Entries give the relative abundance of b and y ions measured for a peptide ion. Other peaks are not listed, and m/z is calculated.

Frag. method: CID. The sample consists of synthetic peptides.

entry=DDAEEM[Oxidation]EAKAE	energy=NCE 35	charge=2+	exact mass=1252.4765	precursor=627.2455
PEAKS
219.098 [36.0] [y2]
231.061 [5.0] [b2]
274.140 [3.0] [y5++]
302.098 [6.0] [b3]
347.193 [41.0] [y3]
347.657 [3.0] [y6++]
418.230 [11.0] [y4]
431.141 [12.0] [b4]
476.700 [2.0] [y8++]
512.219 [26.0] [y9++]
518.200 [74.0] [b9++]
547.272 [22.0] [y5]
553.719 [63.0] [b10++]
560.183 [14.0] [b5]
569.732 [5.0] [y10++]
694.308 [16.0] [y6]
707.219 [10.0] [b6]
823.350 [22.0] [y7]
836.261 [11.0] [b7]
907.299 [93.0] [b8]
952.393 [11.0] [y8]
1023.430 [6.0] [y9]
1035.394 [100.0] [b9]
1106.431 [69.0] [b10]

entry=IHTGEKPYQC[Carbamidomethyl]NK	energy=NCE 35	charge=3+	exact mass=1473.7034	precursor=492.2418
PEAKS
251.150 [27.0] [b2]
352.198 [3.0] [b3]
405.184 [9.0] [y6++]
421.186 [2.0] [y3]
463.740 [3.0] [b8++]
469.232 [3.0] [y7++]
538.262 [1.0] [b5]
549.245 [2.0] [y4]
562.264 [18.0] [y9++]
607.785 [1.0] [b10++]
612.788 [100.0] [y10++]
664.806 [6.0] [b11++]
666.357 [3.0] [b6]
681.317 [4.0] [y11++]
712.308 [1.0] [y5]
809.361 [7.0] [y6]

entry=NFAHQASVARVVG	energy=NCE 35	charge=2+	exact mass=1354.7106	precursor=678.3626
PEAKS
262.119 [3.0] [b2]
333.156 [3.0] [b3]
430.277 [5.0] [y4]
470.215 [10.0] [b4]
501.314 [10.0] [y5]
512.288 [23.0] [y10++]
541.778 [27.0] [b10++]
547.807 [12.0] [y11++]
591.312 [82.0] [b11++]
598.273 [13.0] [b5]
600.383 [6.0] [y6]
621.341 [4.0] [y12++]
640.847 [100.0] [b12++]
669.310 [21.0] [b6]
687.415 [14.0] [y7]
756.342 [3.0] [b7]
758.452 [30.0] [y8]
855.411 [3.0] [b8]
886.510 [26.0] [y9]
926.448 [4.0] [b9]
1023.569 [15.0] [y10]
1094.607 [7.0] [y11]
1181.617 [2.0] [b11]

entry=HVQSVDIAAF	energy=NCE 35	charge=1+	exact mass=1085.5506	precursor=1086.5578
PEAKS
365.193 [2.0] [b3]
452.225 [2.0] [b4]
536.271 [2.0] [y5]
551.294 [7.0] [b5]
635.340 [2.0] [y6]
666.321 [28.0] [b6]
722.372 [2.0] [y7]
779.405 [49.0] [b7]
850.442 [72.0] [b8]
921.479 [100.0] [b9]
949.499 [1.0] [y9]

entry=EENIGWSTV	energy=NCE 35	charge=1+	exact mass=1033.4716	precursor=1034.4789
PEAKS
306.166 [1.0] [y3]
373.135 [6.0] [b3]
486.219 [12.0] [b4]
492.245 [8.0] [y4]
543.241 [9.0] [b5]
549.267 [14.0] [y5]
662.351 [22.0] [y6]
729.320 [100.0] [b6]
776.394 [25.0] [y7]
816.352 [42.0] [b7]
917.400 [43.0] [b8]

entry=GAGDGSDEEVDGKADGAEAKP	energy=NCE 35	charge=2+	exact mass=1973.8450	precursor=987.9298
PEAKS
560.195 [5.0] [b7]
572.304 [19.0] [y6]
643.815 [4.0] [y13++]
687.331 [10.0] [y7]
689.237 [8.0] [b8]
702.281 [3.0] [b15++]
708.336 [2.0] [y14++]
730.792 [7.0] [b16++]
758.368 [23.0] [y8]
766.311 [7.0] [b17++]
809.366 [9.0] [y16++]
818.280 [5.0] [b9]
830.832 [33.0] [b18++]
837.876 [83.0] [y17++]
886.463 [28.0] [y9]
895.390 [80.0] [y18++]
917.348 [26.0] [b10]
923.901 [42.0] [y19++]
943.484 [100.0] [y10]
959.419 [8.0] [y20++]
1032.375 [48.0] [b11]
1058.511 [22.0] [y11]
1089.397 [5.0] [b12]
1157.580 [3.0] [y12]
1217.492 [11.0] [b13]
1286.622 [11.0] [y13]
1288.529 [13.0] [b14]
1403.556 [46.0] [b15]
1415.665 [13.0] [y14]
1460.577 [7.0] [b16]
1617.724 [3.0] [y16]
1660.657 [21.0] [b18]
1789.772 [13.0] [y18]

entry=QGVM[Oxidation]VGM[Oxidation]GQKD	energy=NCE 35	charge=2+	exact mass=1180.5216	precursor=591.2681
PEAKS
262.140 [43.0] [y2]
285.156 [7.0] [b3]
375.676 [2.0] [y7++]
390.198 [6.0] [y3]
432.191 [7.0] [b4]
447.220 [21.0] [y4]
449.194 [21.0] [y8++]
498.728 [15.0] [y9++]
524.749 [22.0] [b10++]
527.239 [2.0] [y10++]
531.260 [11.0] [b5]
651.277 [100.0] [y6]
735.316 [4.0] [b7]
750.345 [38.0] [y7]
792.338 [6.0] [b8]
897.380 [16.0] [y8]
920.396 [15.0] [b9]
996.449 [4.0] [y9]
1048.491 [2.0] [b10]

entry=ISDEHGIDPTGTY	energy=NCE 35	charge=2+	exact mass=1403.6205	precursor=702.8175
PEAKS
283.129 [7.0] [y2]
316.150 [1.0] [b3]
340.150 [4.0] [y3]
376.682 [2.0] [b7++]
434.196 [6.0] [b8++]
441.198 [3.0] [y4]
445.193 [2.0] [b4]
480.725 [2.0] [y9++]
533.246 [4.0] [b10++]
538.251 [72.0] [y5]
545.246 [2.0] [y10++]
561.757 [11.0] [b11++]
582.252 [12.0] [b5]
602.759 [10.0] [y11++]
612.281 [63.0] [b12++]
639.273 [9.0] [b6]
646.276 [25.0] [y12++]
653.278 [44.0] [y6]
752.357 [50.0] [b7]
766.362 [4.0] [y7]
823.383 [8.0] [y8]
867.384 [100.0] [b8]
960.442 [5.0] [y9]
964.437 [4.0] [b9]
1065.485 [18.0] [b10]
1089.485 [24.0] [y10]
1122.506 [12.0] [b11]
1204.512 [5.0] [y11]
1223.554 [5.0] [b12]
1291.544 [2.0] [y12]

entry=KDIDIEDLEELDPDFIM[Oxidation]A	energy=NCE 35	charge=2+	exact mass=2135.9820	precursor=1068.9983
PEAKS
350.174 [6.0] [y3]
357.213 [2.0] [b3]
472.240 [4.0] [b4]
497.243 [6.0] [y4]
585.324 [7.0] [b5]
600.785 [2.0] [b10++]
612.270 [2.0] [y5]
709.323 [88.0] [y6]
714.367 [10.0] [b6]
763.367 [1.0] [b13++]
820.880 [2.0] [b14++]
824.349 [68.0] [y7]
829.394 [14.0] [b7]
894.415 [11.0] [b15++]
937.434 [17.0] [y8]
942.478 [28.0] [b8]
950.957 [6.0] [b16++]
1024.474 [28.0] [b17++]
1071.520 [2.0] [b9]
1195.519 [16.0] [y10]
1200.563 [23.0] [b10]
1308.603 [7.0] [y11]
1313.647 [99.0] [b11]
1423.630 [4.0] [y12]
1428.674 [100.0] [b12]
1525.727 [1.0] [b13]
1552.672 [5.0] [y13]
1640.754 [5.0] [b14]
1665.756 [1.0] [y14]
1787.822 [8.0] [b15]
1900.906 [15.0] [b16]

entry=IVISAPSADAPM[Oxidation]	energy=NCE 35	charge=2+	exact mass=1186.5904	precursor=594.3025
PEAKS
213.160 [5.0] [b2]
263.106 [39.0] [y2]
326.244 [7.0] [b3]
334.143 [11.0] [y3]
413.276 [4.0] [b4]
449.170 [5.0] [y4]
484.313 [37.0] [b5]
520.207 [4.0] [y5]
581.366 [3.0] [b6]
607.239 [3.0] [y6]
668.398 [2.0] [b7]
704.292 [100.0] [y7]
739.435 [6.0] [b8]
775.329 [9.0] [y8]
854.462 [11.0] [b9]
862.361 [18.0] [y9]
925.499 [32.0] [b10]
975.445 [5.0] [y10]
1022.552 [2.0] [b11]

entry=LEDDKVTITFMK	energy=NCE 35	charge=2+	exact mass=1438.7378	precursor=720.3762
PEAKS
243.134 [13.0] [b2]
278.153 [12.0] [y2]
358.161 [10.0] [b3]
425.222 [20.0] [y3]
457.745 [2.0] [b8++]
473.188 [26.0] [b4]
484.286 [12.0] [y8++]
508.269 [3.0] [b9++]
526.269 [48.0] [y4]
541.799 [31.0] [y9++]
581.803 [5.0] [b10++]
599.313 [92.0] [y10++]
601.283 [20.0] [b5]
639.353 [23.0] [y5]
647.323 [5.0] [b11++]
663.834 [30.0] [y11++]
700.351 [46.0] [b6]
740.401 [100.0] [y6]
801.399 [11.0] [b7]
839.470 [91.0] [y7]
914.483 [24.0] [b8]
967.565 [38.0] [y8]
1015.531 [12.0] [b9]
1082.591 [25.0] [y9]
1162.599 [17.0] [b10]
1197.618 [37.0] [y10]
1293.640 [18.0] [b11]
1326.661 [1.0] [y11]